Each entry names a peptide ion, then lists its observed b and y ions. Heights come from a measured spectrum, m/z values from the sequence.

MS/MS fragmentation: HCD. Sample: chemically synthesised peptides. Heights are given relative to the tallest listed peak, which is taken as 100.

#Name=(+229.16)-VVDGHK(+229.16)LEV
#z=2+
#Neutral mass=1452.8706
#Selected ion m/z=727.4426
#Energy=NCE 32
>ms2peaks
329.239,56.0 [b_1]
428.307,24.0 [b_2]
543.334,100.0 [b_3]
547.840,55.0 [b_6++]
563.327,3.0 [y_8++]
600.355,10.0 [b_4]
604.382,49.0 [b_7++]
668.903,99.0 [b_8++]
717.471,19.0 [y_4]
737.414,14.0 [b_5]
854.530,9.0 [y_5]
911.551,78.0 [y_6]
1026.578,20.0 [y_7]
1125.646,33.0 [y_8]

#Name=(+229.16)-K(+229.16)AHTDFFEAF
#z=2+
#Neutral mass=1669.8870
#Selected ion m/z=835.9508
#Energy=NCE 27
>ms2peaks
166.086,2.0 [y_1]
237.123,2.0 [y_2]
506.303,58.0 [b_5++]
579.837,29.0 [b_6++]
587.428,5.0 [b_1]
653.371,36.0 [b_7++]
658.465,3.0 [b_2]
717.893,100.0 [b_8++]
753.411,71.0 [b_9++]
795.524,3.0 [b_3]
1011.599,3.0 [b_5]
1013.436,1.0 [y_8]
1158.667,1.0 [b_6]

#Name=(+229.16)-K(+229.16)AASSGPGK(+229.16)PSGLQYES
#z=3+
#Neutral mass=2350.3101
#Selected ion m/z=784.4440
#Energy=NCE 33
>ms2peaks
106.050,2.1 [y_1]
235.092,6.4 [y_2]
294.218,8.5 [b_1++]
329.736,10.6 [b_2++]
365.255,23.4 [b_3++]
398.156,8.5 [y_3]
408.771,19.2 [b_4++]
452.287,23.4 [b_5++]
480.798,34.1 [b_6++]
526.214,4.3 [y_4]
557.835,6.4 [b_8++]
587.428,6.4 [b_1]
658.465,2.1 [b_2]
696.372,6.4 [y_11++]
724.883,2.1 [y_12++]
729.502,6.4 [b_3]
736.464,100.0 [b_9++]
816.534,6.4 [b_4]
828.506,8.5 [b_11++]
857.017,12.8 [b_12++]
880.405,14.9 [y_8]
903.566,6.4 [b_5]
913.559,25.5 [b_13++]
960.588,8.5 [b_6]
977.588,36.2 [b_14++]
1059.120,6.4 [b_15++]

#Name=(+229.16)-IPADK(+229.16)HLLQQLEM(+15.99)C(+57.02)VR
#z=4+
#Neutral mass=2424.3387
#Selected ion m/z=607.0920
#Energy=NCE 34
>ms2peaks
175.119,9.0 [y_1]
274.187,3.0 [y_2]
343.254,17.0 [b_1]
355.652,1.0 [y_5++]
374.234,90.0 [b_6+++]
411.929,59.0 [b_7+++]
412.194,3.0 [y_6++]
434.218,6.0 [y_3]
449.624,36.0 [b_8+++]
476.223,1.0 [y_7++]
492.318,100.0 [b_5++]
534.996,42.0 [b_10+++]
540.252,1.0 [y_8++]
560.848,82.0 [b_6++]
572.691,10.0 [b_11+++]
581.253,10.0 [y_4]
600.666,4.0 [y_12+++]
615.705,5.0 [b_12+++]
617.390,28.0 [b_7++]
626.371,17.0 [b_4]
673.932,17.0 [b_8++]
695.038,2.0 [y_15+++]
710.296,16.0 [y_5]
737.961,9.0 [b_9++]
801.990,4.0 [b_10++]
823.380,11.0 [y_6]
951.439,7.0 [y_7]
1079.497,5.0 [y_8]
1192.581,2.0 [y_9]

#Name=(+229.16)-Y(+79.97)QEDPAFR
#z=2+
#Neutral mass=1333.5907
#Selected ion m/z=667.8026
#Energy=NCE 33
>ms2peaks
175.119,12.0 [y_1]
322.187,2.0 [y_2]
473.200,2.0 [b_1]
490.277,100.0 [y_4]
601.258,1.0 [b_2]
605.304,1.0 [y_5]
730.301,2.0 [b_3]
845.328,34.0 [b_4]
1013.418,2.0 [b_6]

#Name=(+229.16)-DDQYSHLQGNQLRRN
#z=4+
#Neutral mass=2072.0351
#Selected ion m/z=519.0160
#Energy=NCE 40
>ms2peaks
133.061,4.0 [y_1]
289.162,8.0 [y_2]
343.706,2.0 [y_5++]
345.197,15.0 [b_1]
400.728,1.0 [y_6++]
412.562,21.0 [y_10+++]
429.239,18.0 [y_7++]
441.573,5.0 [y_11+++]
460.224,100.0 [b_2]
488.222,17.0 [b_6++]
493.268,60.0 [y_8++]
495.927,1.0 [y_12+++]
544.764,4.0 [b_7++]
549.810,81.0 [y_9++]
588.283,95.0 [b_3]
608.793,4.0 [b_8++]
618.339,31.0 [y_10++]
637.304,3.0 [b_9++]
661.855,22.0 [y_11++]
694.326,1.0 [b_10++]
743.387,5.0 [y_12++]
751.346,21.0 [b_4]
838.378,24.0 [b_5]
857.470,1.0 [y_7]
975.437,1.0 [b_6]

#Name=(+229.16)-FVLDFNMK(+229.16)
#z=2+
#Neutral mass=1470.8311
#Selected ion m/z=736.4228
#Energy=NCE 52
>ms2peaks
376.276,16.0 [y_1]
377.239,100.0 [b_1]
476.307,27.0 [b_2]
507.316,6.0 [y_2]
589.391,6.0 [b_3]
621.359,3.0 [y_3]
704.418,21.0 [b_4]
768.428,2.0 [y_4]

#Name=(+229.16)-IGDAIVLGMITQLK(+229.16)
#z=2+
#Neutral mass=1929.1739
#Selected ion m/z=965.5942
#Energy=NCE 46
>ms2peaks
343.254,14.0 [b_1]
376.276,21.0 [y_1]
400.276,7.0 [b_2]
489.360,10.0 [y_2]
515.303,100.0 [b_3]
586.340,55.0 [b_4]
617.418,4.0 [y_3]
699.424,42.0 [b_5]
718.466,6.0 [y_4]
798.492,20.0 [b_6]
831.550,1.0 [y_5]
911.576,6.0 [b_7]
968.598,11.0 [b_8]
1019.612,2.0 [y_7]
1099.638,2.0 [b_9]